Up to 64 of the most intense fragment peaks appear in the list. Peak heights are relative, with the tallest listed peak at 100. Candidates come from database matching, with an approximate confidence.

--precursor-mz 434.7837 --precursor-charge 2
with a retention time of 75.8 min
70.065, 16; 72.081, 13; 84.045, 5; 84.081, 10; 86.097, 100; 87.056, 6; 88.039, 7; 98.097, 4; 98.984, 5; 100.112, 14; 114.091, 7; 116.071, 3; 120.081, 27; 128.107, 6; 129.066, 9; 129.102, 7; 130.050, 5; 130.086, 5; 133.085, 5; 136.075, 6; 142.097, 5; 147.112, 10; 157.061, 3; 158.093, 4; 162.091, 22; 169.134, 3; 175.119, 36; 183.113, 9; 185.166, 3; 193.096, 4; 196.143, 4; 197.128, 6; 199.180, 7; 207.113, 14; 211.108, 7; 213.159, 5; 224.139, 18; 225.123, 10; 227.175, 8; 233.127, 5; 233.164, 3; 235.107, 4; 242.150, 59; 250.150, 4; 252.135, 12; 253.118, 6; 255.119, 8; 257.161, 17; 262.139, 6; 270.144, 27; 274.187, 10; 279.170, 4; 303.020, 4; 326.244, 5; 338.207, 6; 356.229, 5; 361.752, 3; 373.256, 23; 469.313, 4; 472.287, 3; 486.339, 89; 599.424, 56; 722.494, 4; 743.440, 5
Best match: [Acetyl]-NLILVVR
Match probability: 85%
Modified residues: acetylation on the N-terminus
Calculated mass: 867.5542 Da
Matched intensity: 63%
Species: Homo sapiens
Measured neutral mass: 867.553 Da
Order not fixed by the main ion series: none
Peak labels: 175.12 = y1 | 274.19 = y2 | 373.26 = y3 | 486.34 = y4 | 599.42 = y5 | 157.06 = b1 | 270.14 = b2 | 158.09 = y1-NH3 | 257.16 = y2-NH3 | 356.23 = y3-NH3 | 469.31 = y4-NH3 | 252.14 = b2-H2O | 253.12 = b2-NH3 | 129.07 = a1 | 242.15 = a2 | 185.17 = int. LV-CO | 199.18 = int. LI-CO | 213.16 = int. LV | 227.18 = int. LI | 326.24 = int. ILV | 72.08 = Imm-V | 86.10 = Imm-L/I | 87.06 = Imm-N

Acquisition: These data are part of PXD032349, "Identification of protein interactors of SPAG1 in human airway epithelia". The sample was obtained from Homo sapiens. Protease: trypsin. Spectra were acquired by HCD fragmentation; the instrument was Q Exactive HF.